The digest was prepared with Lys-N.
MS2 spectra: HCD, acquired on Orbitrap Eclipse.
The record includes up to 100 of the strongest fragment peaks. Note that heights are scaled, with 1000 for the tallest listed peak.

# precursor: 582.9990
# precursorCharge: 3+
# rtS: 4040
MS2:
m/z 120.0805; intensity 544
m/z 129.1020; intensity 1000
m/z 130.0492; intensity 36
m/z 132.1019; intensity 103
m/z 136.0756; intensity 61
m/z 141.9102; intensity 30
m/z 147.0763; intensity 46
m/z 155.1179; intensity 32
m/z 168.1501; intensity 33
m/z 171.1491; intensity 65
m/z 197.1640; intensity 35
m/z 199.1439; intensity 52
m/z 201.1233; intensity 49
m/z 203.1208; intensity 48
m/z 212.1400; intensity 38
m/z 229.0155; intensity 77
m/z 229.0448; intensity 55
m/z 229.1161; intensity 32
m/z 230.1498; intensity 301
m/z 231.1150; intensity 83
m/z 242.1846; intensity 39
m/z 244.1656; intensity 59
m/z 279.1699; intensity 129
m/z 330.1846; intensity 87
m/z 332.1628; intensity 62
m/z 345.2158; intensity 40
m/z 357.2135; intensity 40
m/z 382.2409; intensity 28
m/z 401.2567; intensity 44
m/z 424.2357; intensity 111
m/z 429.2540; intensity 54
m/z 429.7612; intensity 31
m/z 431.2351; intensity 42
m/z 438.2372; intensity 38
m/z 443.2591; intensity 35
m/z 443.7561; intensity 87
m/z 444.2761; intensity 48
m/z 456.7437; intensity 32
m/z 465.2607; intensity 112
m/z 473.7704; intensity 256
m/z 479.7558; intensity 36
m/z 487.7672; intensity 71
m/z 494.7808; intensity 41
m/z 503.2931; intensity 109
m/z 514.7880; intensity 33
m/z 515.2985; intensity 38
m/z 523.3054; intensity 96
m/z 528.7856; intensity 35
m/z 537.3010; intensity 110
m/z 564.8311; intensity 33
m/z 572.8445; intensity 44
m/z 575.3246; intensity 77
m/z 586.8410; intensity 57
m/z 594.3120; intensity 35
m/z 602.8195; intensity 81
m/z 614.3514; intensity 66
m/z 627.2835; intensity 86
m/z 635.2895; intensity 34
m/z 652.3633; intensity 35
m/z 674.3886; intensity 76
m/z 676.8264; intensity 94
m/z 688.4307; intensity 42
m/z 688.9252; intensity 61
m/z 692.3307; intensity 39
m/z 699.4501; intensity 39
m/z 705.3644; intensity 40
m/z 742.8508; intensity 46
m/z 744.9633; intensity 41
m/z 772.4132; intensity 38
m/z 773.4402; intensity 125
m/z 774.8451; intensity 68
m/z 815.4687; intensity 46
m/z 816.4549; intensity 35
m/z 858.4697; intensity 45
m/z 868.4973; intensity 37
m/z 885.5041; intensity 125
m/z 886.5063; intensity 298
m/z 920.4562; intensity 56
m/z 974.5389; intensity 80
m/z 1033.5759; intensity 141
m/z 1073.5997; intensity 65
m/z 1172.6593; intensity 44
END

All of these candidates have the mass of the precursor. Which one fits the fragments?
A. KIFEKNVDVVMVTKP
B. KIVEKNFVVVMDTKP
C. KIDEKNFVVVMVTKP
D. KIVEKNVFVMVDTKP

C; KIDEKNFVVVMVTKP. The b and y ion matches total 14 for A, 4 for B, 17 for C and 4 for D.

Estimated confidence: very high
Labelled peaks:
120.08 → imm(F)
242.18 → b2
244.17 → y2
330.18 → internal VVM
332.16 → internal MVT
345.22 → y3
357.21 → b3
429.25 → internal VVVM
431.24 → internal VMVT
438.24 → b7(2+)
444.28 → y4
487.77 → b8(2+)
528.79 → b9-NH3(2+)
537.30 → b9(2+)
575.32 → y5
586.84 → b10(2+)
614.35 → b5
652.36 → b11(2+)
674.39 → y6
816.45 → b14(2+)
974.54 → b8
1073.60 → b9
1172.66 → b10